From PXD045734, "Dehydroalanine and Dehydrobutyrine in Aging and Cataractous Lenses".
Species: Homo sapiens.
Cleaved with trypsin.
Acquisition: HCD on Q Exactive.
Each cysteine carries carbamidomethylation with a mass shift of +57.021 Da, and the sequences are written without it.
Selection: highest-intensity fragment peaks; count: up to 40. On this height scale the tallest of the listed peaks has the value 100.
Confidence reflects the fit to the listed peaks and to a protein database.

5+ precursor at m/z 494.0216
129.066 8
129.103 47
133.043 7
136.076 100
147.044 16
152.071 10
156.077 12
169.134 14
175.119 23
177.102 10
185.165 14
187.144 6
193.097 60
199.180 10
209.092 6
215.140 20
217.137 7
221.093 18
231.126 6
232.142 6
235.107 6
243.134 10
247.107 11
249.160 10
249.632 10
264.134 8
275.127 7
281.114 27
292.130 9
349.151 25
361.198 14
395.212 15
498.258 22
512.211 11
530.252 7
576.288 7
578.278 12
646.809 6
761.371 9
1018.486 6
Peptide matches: no peptide assigned
Neutral mass: 2465.072 Da